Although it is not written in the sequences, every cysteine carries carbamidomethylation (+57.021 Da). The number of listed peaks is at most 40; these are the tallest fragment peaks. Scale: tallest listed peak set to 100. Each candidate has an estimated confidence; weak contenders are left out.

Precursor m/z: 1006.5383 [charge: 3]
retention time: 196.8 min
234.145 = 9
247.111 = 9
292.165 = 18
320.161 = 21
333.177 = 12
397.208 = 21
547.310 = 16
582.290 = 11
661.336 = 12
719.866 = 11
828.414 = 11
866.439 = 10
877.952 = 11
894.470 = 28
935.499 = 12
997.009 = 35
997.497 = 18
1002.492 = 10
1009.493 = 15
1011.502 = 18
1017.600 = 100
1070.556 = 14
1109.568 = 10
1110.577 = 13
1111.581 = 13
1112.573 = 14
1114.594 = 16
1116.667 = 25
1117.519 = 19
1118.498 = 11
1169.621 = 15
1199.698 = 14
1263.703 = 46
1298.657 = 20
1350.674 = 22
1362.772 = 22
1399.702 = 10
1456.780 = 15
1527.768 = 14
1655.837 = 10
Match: GDTATGGTKPAIVETGAQVM(ox)VPLFITIGEK
Estimated confidence: fairly high, 90%
Next best: none in contention
Modified residues: oxidation on M20; Calculated mass: 3016.5791 Da; Mass error: +4.6 ppm; Share of listed intensity explained: 49%; Cleavages seen: 11 of 29; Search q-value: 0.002; Residues the ladder does not order: G1-I12, G16-A17, P22-I25, T26-I27, G28-K30
Identified fragments:
333.177 y3
547.310 y5
1017.600 y9
1116.667 y10
1263.703 y11
1362.772 y12
1070.556 b12
1169.621 b13
1298.657 b14
1399.702 b15
1527.768 b17
1655.837 b18
828.414 b18++
877.952 b19++
1199.698 y11-CH4SO
719.866 b16-H2O++
247.111 internal VM(ox)

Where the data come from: Proteins were cut into peptides with trypsin. Instrument and fragmentation method: Q Exactive, HCD.